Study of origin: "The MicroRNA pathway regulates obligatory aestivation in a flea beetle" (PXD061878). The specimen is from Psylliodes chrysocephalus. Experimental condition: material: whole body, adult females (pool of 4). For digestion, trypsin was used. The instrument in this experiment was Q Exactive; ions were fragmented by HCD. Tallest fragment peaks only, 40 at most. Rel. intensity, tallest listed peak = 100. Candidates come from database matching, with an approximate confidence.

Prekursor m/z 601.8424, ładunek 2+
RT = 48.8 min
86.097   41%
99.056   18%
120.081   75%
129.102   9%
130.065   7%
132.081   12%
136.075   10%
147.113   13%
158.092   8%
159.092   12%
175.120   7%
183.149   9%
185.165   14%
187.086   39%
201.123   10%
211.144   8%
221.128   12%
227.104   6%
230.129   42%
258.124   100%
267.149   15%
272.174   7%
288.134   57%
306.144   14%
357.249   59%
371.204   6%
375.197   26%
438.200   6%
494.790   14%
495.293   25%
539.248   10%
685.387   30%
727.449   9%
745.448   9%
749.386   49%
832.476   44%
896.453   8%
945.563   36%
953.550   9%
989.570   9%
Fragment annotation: 258.124 -> b2+, 357.249 -> y3+, 832.476 -> y8+, 230.129 -> a2+, 86.097 -> Imm-L/I, 945.563 -> y9+, 147.113 -> y1+, 159.092 -> Imm-W, 201.123 -> internal LS, 183.149 -> internal IP-CO, 129.102 -> y1-H2O+, 745.448 -> y7+, 211.144 -> internal IP, 371.204 -> b3+
Peptide: AWLSTSSIPIK, 99%
PTMs: none
Elemental formula: C56H91N13O16
Calculated mass: 1201.6707 Da
Precursor mass error: -0.4 ppm
Intensity explained: 44%
From protein: Aminopeptidase (PSYICH_LOCUS12118, A0A9P0D8E9)
Position in protein: 561-571
Precursor neutral mass: 1201.670 Da
Residues the ladder does not order: A1-W2, T5-I8, P9-I10